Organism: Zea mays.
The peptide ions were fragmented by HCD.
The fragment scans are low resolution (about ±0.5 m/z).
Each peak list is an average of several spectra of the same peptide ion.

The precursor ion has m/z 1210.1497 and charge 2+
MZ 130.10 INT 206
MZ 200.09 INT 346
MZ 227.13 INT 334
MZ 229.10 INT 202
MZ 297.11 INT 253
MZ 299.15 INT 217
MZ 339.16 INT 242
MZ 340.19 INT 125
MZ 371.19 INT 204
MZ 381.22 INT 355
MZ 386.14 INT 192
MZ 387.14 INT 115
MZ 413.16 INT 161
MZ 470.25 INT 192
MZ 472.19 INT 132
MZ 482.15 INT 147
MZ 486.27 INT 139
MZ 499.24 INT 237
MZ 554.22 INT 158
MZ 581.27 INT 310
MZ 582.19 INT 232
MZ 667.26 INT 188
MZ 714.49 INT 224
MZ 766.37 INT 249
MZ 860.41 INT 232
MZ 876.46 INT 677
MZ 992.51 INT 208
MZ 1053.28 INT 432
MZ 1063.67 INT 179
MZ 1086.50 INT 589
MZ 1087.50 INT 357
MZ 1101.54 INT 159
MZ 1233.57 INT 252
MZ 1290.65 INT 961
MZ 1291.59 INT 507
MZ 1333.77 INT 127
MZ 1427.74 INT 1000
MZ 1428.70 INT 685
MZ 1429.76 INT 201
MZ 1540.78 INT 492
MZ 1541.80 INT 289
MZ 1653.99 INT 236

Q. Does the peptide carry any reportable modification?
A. No reportable modification.

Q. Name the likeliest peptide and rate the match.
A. GAADAPAVLLIHGFPELWLSWR (0.99)

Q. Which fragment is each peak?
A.
| m/z | ion |
|---|---|
| 200.09 | b3 |
| 297.11 | b4-18 |
| 386.14 | b5 |
| 554.22 | b7 |
| 667.26 | b14^2+ |
| 714.49 | y11^2+ |
| 766.37 | b9 |
| 860.41 | y6 |
| 992.51 | b11 |
| 1053.28 | y18^2+ |
| 1086.50 | y8 |
| 1087.50 | y8 M+1 |
| 1101.54 | y19-18^2+ or a12 |
| 1233.57 | y9 |
| 1290.65 | y10 |
| 1291.59 | y10 M+1 |
| 1333.77 | b14 |
| 1427.74 | y11 |
| 1428.70 | y11 M+1 |
| 1540.78 | y12 |
| 1653.99 | y13 |

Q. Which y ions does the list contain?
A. y6, y8, y9, y10, y11, y12, y13 and y18.

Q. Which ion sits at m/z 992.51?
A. The m/z 992.51 peak is b11, meaning the first 11 residues (GAADAPAVLLI), charge 1+.

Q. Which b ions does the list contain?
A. b3, b5, b7, b9, b11 and b14.

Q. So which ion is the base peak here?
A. The peak at m/z 1427.74 is assigned to y11, which represents the last 11 residues (HGFPELWLSWR), charge 1+.